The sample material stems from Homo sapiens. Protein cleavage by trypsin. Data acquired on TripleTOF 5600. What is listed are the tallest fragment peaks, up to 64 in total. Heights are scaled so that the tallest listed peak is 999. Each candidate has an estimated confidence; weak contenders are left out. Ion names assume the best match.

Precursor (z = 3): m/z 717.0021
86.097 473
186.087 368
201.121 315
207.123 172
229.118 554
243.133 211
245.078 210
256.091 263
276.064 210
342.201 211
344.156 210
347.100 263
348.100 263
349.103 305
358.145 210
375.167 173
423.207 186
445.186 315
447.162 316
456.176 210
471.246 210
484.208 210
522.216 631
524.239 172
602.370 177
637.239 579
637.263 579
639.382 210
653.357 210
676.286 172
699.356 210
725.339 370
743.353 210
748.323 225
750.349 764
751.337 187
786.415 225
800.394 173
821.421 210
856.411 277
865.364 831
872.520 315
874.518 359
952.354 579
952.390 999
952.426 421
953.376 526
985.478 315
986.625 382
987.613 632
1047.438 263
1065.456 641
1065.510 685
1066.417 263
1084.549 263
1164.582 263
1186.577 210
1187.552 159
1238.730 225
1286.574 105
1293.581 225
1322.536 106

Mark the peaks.
952.390: y8, 865.364: y7, 750.349: y6, 637.263: y5, 86.097: imm L/I, 725.339: b7-H2O, 186.087: b2, 985.478: b9, 1084.549: b10, 1293.581: y11, 342.201: internal-DLL, 471.246: internal-EDLL, 743.353: b7, 524.239: y9-H2O 2+

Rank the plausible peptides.
* GQTVEDLLEVLSDIDEMSR | very high

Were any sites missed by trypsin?
There are none.